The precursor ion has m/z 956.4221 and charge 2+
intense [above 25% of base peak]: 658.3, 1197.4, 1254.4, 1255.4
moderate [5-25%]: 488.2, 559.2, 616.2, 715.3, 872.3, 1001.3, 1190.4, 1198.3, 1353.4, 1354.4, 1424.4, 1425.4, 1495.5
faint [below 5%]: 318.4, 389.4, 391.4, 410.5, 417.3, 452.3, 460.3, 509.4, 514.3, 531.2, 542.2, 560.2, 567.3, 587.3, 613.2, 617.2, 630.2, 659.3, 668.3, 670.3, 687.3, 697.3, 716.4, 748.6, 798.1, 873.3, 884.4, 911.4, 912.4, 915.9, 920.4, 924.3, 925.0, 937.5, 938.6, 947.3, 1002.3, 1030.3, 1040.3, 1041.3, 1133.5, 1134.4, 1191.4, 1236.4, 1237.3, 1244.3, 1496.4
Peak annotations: 872.3 -> y7+ | 1001.3 -> y8+ | 1197.4 -> y10+ | 1254.4 -> y11+ | 1353.4 -> y12+ | 1424.4 -> y13+ | 1495.5 -> y14+ | 488.2 -> b5+ | 559.2 -> b6+ | 658.3 -> b7+ | 715.3 -> b8+ | 911.4 -> b10+ | 1040.3 -> b11+ | 1244.3 -> b13+ | 1236.4 -> y11-H2O+ | 697.3 -> b8-H2O+ | 460.3 -> a5+ | 531.2 -> a6+ | 630.2 -> a7+ | 687.3 -> a8+ | 560.2 -> b6+ isotope | 659.3 -> b7+ isotope | 716.4 -> b8+ isotope | 873.3 -> y7+ isotope | 912.4 -> b10+ isotope | 1002.3 -> y8+ isotope | 1041.3 -> b11+ isotope | 1198.3 -> y10+ isotope | 1255.4 -> y11+ isotope | 1354.4 -> y12+ isotope | 1425.4 -> y13+ isotope | 1496.4 -> y14+ isotope
Candidate sequences:
* C(+45.99)PAVAAVGPVEGM(+15.99)TDYNR [0.99]
Modifications: methylthio (MMTS) blocking on C1 and oxidation on M13; Molecular formula: C79H126N22O27S3; Precursor mass error: -1.5 ppm; Observed mass: 1910.830 Da

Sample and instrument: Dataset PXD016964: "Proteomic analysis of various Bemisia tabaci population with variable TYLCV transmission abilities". Sampled organism(s): Bemisia tabaci. Sample conditions: material: whole adult insects; medium: cotton seedlings. The peptides result from digestion with trypsin. For these measurements the instrument was LTQ Orbitrap Velos. Fragment m/z values are accurate only to about 0.5.